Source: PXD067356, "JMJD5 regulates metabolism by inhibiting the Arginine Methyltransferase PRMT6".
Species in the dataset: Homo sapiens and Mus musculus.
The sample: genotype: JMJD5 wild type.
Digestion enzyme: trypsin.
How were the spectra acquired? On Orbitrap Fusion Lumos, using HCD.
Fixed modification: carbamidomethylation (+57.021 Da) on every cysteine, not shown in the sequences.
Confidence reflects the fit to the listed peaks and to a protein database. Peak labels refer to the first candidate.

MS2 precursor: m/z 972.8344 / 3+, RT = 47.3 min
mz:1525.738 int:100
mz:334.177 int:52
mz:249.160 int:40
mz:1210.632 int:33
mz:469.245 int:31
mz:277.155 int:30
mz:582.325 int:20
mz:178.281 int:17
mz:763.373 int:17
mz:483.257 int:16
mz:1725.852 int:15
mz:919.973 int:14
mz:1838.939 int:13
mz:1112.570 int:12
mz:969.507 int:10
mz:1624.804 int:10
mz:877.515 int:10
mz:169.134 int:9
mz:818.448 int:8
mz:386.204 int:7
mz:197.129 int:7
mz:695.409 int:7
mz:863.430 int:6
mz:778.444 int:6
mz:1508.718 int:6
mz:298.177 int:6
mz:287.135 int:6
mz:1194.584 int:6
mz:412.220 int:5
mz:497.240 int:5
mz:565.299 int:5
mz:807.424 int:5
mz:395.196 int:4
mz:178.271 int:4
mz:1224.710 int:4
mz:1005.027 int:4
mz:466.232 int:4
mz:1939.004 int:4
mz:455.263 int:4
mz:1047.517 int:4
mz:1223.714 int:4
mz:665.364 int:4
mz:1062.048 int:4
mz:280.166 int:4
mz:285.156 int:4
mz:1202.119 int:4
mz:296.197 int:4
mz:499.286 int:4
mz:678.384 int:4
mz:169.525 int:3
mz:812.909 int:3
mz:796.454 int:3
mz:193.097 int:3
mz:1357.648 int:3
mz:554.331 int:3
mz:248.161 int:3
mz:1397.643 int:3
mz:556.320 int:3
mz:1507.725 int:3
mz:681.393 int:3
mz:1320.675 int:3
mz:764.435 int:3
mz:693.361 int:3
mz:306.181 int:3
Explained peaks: 248.161 [y2]; 818.448 [y7]; 1047.517 [y9]; 1194.584 [y10]; 1357.648 [y11]; 1525.738 [y13]; 763.373 [y13 2+]; 1624.804 [y14]; 812.909 [y14 2+]; 1725.852 [y15]; 863.430 [y15 2+]; 1838.939 [y16]; 919.973 [y16 2+]; 969.507 [y17 2+]; 1005.027 [y18 2+]; 1062.048 [y19 2+]; 1112.570 [y20 2+]; 1210.632 [y22 2+]; 1320.675 [y24 2+]; 277.155 [b2]; 334.177 [b3]; 497.240 [b4]; 693.361 [b6]; 1507.725 [y13-H2O]; 1508.718 [y13-NH3]; 1202.119 [y22-NH3 2+]; 249.160 [a2]; 306.181 [a3]; 469.245 [a4]; 665.364 [a6]; 169.134 [internal PV-CO]; 197.129 [internal PV]; 280.166 [internal PVT-H2O]; 285.156 [internal NAV]; 287.135 [internal TNA]; 298.177 [internal PVT]; 386.204 [internal VTNA]; 412.220 [internal PVTN]; 483.257 [internal PVTNA]; 582.325 [internal PVTNAV]
Candidate peptides:
* YLGYPVTNAVITVPAYFNDSQRQATK (prob. 0.99)
Share of listed intensity explained: 82%; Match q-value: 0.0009; Protein: Heat shock 70 kDa protein 1A (HSPA1A, P0DMV8); Organism: Homo sapiens; Measured neutral mass: 2915.481 Da; Order not fixed by the main ion series: Y1-L2, P5-V6, P14-A15, N18-D19, S20-A24, T25-K26